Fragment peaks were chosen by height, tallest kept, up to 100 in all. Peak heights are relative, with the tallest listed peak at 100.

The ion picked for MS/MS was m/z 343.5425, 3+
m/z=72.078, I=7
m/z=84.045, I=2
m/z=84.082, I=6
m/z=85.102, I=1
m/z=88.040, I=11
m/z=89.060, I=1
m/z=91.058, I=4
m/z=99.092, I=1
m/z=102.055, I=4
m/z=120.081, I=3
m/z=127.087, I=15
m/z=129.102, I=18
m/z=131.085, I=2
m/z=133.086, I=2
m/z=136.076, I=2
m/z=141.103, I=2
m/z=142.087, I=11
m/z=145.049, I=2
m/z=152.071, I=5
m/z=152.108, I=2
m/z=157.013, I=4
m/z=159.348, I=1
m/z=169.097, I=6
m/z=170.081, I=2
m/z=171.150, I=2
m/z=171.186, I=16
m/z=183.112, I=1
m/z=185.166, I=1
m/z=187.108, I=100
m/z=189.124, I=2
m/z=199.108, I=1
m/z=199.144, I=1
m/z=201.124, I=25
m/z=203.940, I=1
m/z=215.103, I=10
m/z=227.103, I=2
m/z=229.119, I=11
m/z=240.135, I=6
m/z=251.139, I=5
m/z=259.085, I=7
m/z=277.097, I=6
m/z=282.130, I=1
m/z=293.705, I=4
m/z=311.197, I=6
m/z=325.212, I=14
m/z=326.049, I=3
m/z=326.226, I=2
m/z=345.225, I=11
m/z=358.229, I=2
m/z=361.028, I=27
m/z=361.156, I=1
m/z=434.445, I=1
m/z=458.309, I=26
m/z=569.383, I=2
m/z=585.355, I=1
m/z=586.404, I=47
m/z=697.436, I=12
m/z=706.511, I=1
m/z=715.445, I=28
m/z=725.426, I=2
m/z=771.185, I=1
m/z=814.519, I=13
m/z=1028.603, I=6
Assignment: DVVEKIRGL 99%
Modifications: none | Molecular formula: C45H81N13O14 | Precursor mass error: +3.0 ppm | Bonds covered: 6 of 8 | Protein match: Tumor necrosis factor receptor superfamily member 21 (TNFRSF21, O75509) | Position in protein: 489-497 | Observed mass: 1027.606 Da
Fragment ions: [(84.045, "imm(E-H2O)"), (84.082, "imm(K-NH3)"), (88.040, "a1"), (102.055, "imm(E)"), (171.150, "int. VV-CO"), (187.108, "a2"), (189.124, "y2"), (199.144, "int. VV"), (201.124, "int. VE-CO"), (215.103, "b2"), (229.119, "int. VE"), (293.705, "y5²⁺"), (345.225, "y3"), (358.229, "y6²⁺"), (458.309, "y4"), (569.383, "y5-NH3"), (586.404, "y5"), (697.436, "y6-H2O"), (715.445, "y6"), (814.519, "y7")]

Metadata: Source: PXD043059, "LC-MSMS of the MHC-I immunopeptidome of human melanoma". Organism of origin: Homo sapiens. Conditions of this sample: extract: MHC class I immunoprecipitated peptides. These are peptides measured without any protease digest. Data acquired on orbitrap.